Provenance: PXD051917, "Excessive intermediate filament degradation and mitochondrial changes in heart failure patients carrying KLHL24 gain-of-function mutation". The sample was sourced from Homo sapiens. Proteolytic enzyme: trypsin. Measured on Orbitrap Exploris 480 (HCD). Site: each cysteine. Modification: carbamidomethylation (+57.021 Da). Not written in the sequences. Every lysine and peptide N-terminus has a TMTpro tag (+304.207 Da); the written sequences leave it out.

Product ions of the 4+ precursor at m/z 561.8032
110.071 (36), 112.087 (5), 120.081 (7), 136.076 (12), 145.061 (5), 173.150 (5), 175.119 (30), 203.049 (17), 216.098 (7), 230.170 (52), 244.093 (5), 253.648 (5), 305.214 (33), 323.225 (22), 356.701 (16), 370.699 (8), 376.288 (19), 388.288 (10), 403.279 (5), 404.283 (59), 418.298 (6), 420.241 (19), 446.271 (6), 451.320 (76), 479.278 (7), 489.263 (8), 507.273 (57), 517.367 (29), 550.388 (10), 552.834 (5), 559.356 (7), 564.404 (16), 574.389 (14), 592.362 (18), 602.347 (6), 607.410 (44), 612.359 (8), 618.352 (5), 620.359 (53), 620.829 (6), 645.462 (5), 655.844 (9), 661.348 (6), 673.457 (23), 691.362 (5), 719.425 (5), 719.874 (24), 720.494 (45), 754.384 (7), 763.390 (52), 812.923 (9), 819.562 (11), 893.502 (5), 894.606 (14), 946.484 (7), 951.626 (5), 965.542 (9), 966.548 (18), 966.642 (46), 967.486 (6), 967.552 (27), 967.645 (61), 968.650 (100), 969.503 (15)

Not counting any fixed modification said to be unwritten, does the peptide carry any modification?
The answer is no.

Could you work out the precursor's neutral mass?
Take the m/z, subtract 1.00728, multiply what remains by 4, and you get 2243.184 Da.

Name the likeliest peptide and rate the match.
* DSLVSGAAHREEELSALR, 99%

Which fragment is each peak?
175.119 y1 | 446.271 y4 | 559.356 y5 | 946.484 y8 | 655.844 y11^2 | 691.362 y12^2 | 719.874 y13^2 | 763.390 y14^2 | 812.923 y15^2 | 420.241 b1 | 507.273 b2 | 620.359 b3 | 719.425 b4 | 754.384 y14-H2O^2 | 489.263 b2-H2O | 602.347 b3-H2O | 479.278 a2 | 592.362 a3 | 216.098 int(SGA) | 110.071 Imm-H | 112.087 Imm-R-NH3 | 305.214 whole tag

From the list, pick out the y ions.
y1, y4, y5, y8, y11, y12, y13, y14 and y15.